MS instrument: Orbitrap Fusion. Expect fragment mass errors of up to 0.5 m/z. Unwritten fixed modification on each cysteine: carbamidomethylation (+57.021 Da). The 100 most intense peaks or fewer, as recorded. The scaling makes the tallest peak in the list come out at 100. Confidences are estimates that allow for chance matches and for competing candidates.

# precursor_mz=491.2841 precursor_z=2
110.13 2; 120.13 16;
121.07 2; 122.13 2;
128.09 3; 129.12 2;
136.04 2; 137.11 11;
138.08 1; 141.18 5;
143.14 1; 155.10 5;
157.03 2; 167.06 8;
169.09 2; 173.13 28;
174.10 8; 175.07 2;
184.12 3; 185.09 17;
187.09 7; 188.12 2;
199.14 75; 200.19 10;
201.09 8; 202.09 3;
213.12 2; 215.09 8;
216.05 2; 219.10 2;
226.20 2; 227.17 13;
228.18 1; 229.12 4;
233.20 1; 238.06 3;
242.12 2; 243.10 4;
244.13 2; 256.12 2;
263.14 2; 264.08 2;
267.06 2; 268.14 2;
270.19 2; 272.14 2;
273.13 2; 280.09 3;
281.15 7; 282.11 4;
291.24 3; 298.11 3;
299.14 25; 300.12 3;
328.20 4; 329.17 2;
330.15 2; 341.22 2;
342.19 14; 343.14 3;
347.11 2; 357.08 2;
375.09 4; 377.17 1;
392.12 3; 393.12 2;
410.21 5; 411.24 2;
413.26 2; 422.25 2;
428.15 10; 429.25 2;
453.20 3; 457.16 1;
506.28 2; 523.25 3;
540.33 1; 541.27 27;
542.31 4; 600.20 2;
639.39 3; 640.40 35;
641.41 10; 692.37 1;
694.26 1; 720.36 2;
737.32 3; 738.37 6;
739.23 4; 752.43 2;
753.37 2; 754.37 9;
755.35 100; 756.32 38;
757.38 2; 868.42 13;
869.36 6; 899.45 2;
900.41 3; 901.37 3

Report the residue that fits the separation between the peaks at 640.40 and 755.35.
The two peaks differ by 114.95; this matches aspartate (D), residue mass 115.03.

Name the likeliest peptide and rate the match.
LIDVLENR(+10)
ID confidence: 99%

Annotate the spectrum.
[(167.06, "y1-H2O"), (185.09, "y1"), (199.14, "a2"), (227.17, "b2"), (281.15, "y2-H2O"), (299.14, "y2"), (342.19, "b3"), (410.21, "y3-H2O"), (413.26, "a4"), (428.15, "y3"), (429.25, "y3 isotope"), (523.25, "y4-H2O"), (541.27, "y4"), (542.31, "y4 isotope"), (640.40, "y5"), (641.41, "y5 isotope"), (737.32, "y6-H2O"), (738.37, "y6-NH3"), (739.23, "y6-NH3 isotope"), (755.35, "y6"), (756.32, "y6 isotope"), (868.42, "y7"), (869.36, "y7 isotope")]

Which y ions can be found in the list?
y1, y2, y3, y4, y5, y6 and y7.